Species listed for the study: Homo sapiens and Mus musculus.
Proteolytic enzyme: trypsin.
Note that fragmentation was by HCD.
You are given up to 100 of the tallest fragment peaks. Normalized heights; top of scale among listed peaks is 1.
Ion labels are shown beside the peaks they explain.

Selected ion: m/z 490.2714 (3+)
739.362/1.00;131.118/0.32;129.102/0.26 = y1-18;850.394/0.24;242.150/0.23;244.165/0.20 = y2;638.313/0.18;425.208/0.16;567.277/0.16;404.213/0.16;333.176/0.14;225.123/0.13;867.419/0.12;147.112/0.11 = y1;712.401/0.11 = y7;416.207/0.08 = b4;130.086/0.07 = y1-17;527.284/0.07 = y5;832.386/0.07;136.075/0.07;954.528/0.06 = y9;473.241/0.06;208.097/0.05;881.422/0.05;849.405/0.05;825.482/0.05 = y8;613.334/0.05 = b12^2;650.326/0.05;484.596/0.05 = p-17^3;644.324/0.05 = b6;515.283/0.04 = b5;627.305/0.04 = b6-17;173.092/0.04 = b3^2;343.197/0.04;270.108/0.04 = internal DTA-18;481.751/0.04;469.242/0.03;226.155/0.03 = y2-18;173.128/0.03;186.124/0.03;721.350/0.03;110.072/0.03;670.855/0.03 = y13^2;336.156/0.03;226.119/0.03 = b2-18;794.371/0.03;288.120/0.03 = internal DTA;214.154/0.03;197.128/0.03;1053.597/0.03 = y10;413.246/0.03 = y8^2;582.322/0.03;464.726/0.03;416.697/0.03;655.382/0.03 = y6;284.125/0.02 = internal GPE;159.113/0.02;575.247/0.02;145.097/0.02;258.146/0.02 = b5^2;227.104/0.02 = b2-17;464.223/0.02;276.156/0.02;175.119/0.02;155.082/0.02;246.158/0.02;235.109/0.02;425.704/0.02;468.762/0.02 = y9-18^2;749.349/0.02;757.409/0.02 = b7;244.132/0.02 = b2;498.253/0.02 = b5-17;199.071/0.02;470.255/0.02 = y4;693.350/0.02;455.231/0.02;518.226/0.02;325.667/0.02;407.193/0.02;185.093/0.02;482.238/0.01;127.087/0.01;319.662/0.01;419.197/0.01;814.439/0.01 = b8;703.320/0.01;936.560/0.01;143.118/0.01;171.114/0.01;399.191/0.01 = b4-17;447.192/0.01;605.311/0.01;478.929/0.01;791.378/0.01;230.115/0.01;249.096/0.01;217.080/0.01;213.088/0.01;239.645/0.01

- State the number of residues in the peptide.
  It contains 14 residues.

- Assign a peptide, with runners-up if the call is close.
    KDTAVELGKGPEPK (almost certain, 99%)
Another precursor seems to contribute: LQTAYAGEK [z=2] - b2 = 242.150, y2 = 276.156, y3 = 333.176, b3 = 343.197, y4 = 404.213, y5 = 567.277, y6 = 638.313, y7 = 739.362, y8 = 867.419